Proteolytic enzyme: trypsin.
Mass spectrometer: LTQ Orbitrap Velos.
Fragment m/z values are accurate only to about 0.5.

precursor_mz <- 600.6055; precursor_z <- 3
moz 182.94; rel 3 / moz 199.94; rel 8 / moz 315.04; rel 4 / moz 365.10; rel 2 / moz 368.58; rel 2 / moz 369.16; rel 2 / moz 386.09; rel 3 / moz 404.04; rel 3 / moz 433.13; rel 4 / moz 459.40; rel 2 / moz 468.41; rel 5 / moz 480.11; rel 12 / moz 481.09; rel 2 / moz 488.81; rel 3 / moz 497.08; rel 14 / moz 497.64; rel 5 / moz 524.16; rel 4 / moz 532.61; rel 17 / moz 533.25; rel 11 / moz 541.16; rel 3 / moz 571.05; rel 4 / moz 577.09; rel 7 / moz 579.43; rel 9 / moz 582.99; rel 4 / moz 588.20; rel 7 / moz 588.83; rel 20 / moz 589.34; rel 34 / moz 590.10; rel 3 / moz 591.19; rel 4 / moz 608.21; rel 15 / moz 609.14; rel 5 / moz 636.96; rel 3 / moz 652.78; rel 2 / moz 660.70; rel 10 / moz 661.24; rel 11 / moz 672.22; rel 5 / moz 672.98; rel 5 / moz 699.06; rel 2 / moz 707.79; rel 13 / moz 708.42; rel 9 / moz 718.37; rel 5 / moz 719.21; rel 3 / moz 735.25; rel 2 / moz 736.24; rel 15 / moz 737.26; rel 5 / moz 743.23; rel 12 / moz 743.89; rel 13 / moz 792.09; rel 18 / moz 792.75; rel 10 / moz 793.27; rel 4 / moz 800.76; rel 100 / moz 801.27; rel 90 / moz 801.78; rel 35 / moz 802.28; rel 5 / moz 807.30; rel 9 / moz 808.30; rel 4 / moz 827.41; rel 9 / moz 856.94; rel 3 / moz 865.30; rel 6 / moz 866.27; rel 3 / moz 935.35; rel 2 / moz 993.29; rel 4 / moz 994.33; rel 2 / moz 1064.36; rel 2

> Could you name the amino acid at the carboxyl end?
K (lysine).

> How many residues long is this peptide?
Residues: 17.

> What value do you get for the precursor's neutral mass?
1798.795 Da [(m/z − 1.00728) × 3].

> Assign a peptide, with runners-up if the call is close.
AQDAAAHAEQAQQDM(ox)AK
Match probability: 99%

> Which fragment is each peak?
365.10 y3 | 480.11 y4 | 608.21 y5 | 807.30 y7 | 935.35 y8 | 672.22 y12++ | 707.79 y13++ | 743.23 y14++ | 800.76 y15++ | 199.94 b2 | 315.04 b3 | 386.09 b4 | 865.30 b9 | 433.13 b9++ | 993.29 b10 | 497.08 b10++ | 661.24 b13++ | 827.41 b16++ | 591.19 y5-NH3 | 532.61 y9++ or b11++ | 736.24 y6 or b8 | 792.09 b15++ or y15-H2O++ | 481.09 y4 M+1 | 609.14 y5 M+1 | 808.30 y7 M+1 | 866.27 b9 M+1 | 994.33 b10 M+1